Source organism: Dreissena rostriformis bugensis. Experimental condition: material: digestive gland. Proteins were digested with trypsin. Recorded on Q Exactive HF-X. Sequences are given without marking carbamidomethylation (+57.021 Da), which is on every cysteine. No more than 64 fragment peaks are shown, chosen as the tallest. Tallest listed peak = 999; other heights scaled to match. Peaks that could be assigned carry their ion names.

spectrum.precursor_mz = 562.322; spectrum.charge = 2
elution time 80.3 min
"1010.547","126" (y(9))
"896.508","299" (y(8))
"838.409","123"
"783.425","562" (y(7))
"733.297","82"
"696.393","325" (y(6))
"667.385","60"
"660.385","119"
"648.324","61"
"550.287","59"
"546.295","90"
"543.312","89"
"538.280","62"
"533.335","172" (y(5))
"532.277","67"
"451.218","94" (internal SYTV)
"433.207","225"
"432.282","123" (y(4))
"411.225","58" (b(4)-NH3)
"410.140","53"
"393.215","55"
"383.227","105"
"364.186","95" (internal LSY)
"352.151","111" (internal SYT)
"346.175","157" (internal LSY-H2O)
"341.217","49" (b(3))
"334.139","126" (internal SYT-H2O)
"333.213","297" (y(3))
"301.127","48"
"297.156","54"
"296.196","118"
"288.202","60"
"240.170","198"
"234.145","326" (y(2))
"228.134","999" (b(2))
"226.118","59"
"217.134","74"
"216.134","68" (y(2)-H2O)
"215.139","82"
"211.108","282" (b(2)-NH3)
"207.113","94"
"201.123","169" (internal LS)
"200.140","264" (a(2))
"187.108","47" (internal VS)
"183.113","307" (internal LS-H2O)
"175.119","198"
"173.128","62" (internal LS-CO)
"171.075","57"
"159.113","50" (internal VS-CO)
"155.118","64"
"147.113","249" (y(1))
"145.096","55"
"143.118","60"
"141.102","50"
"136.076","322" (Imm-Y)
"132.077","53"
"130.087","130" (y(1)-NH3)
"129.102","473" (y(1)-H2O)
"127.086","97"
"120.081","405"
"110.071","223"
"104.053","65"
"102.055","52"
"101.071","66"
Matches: {"LNLSYTVVSK": 0.99}
Mods: none; Calculated monoisotopic mass: 1122.6285 Da; Cleavages seen: 9 of 9